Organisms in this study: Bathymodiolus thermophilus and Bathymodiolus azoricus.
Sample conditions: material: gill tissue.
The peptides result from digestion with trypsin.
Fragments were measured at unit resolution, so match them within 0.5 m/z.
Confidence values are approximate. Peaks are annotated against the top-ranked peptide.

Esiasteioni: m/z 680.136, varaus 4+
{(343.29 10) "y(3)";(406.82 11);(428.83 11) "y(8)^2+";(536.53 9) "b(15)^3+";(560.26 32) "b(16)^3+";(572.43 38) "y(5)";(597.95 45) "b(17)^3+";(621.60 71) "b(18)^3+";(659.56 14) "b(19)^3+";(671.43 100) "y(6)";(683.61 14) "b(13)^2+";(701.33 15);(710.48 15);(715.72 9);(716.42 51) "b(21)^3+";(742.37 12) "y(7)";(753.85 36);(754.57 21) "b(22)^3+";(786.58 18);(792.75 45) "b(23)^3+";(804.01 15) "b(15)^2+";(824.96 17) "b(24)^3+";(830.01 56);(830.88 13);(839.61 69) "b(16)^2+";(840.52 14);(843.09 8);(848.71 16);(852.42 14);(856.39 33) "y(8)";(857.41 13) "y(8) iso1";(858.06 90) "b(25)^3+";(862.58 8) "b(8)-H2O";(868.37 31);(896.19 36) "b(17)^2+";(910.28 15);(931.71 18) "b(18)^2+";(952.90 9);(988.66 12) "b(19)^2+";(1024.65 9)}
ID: ANLLDKKPLSVADLQALANAVDNPVK 99%
PTMs: none
Molecular formula: C120H205N33O38
Matched intensity: 73%
Stretches of unproven order: A1-D13, L14-Q15